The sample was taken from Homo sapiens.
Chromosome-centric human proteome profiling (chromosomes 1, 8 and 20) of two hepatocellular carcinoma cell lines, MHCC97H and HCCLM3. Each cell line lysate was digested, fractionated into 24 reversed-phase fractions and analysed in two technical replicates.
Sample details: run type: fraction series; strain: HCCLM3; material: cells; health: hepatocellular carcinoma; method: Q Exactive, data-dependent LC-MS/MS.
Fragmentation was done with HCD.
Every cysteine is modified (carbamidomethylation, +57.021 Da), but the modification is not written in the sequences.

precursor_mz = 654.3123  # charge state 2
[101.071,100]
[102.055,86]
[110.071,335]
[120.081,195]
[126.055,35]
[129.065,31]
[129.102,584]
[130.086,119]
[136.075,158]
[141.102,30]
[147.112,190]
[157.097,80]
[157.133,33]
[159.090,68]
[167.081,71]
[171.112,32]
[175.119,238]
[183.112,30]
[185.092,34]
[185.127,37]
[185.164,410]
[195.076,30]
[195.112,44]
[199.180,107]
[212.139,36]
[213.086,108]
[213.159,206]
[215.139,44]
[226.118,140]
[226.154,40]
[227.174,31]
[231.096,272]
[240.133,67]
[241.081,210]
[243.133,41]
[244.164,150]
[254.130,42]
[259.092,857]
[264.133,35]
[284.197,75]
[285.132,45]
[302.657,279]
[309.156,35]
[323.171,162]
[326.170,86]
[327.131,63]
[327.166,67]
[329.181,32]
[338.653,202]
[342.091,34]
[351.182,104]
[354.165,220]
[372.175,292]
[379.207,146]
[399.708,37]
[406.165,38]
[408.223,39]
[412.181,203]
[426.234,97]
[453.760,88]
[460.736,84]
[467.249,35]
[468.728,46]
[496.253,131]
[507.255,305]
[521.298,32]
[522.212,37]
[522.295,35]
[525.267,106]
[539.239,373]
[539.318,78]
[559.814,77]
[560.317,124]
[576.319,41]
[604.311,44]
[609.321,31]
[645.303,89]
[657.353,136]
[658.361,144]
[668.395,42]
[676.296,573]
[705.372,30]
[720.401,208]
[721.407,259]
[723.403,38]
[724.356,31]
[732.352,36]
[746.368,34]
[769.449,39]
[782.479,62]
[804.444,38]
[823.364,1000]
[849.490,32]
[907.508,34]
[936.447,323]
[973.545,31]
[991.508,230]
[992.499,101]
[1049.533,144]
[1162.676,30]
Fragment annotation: 175.119: y1 +R, 379.207: y3 +GF, 539.239: y4 +C, 676.296: y5 +H, 338.653: y5++, 823.364: y6 +F, 412.181: y6++, 936.447: y7 +I, 468.728: y7++, 1049.533: y8 +L, 525.267: y8++, 259.092: b2 +EE, 372.175: b3 +L, 522.212: y4-NH3, 241.081: b2-H2O, 354.165: b3-H2O, 467.249: b4-H2O, 102.055: a1, 231.096: a2, 645.303: prec-H2O++, 199.180: internal LI-CO, 215.139: internal EL-CO, 227.174: internal LI, 243.133: internal EL, 285.132: internal FH, 110.071: H immonium, 120.081: F immonium
Top hit: EELIFHCGFR
Match confidence: high, 99%
PTMs: only the fixed ones
Formula: C59H86N16O16S
Calculated monoisotopic mass: 1306.6128 Da
Cleavages seen: 7 of 9
Protein: Pre-rRNA-processing protein TSR1 homolog (TSR1, Q2NL82)
Location: 612-621
Order not shown by the fragments: G8-F9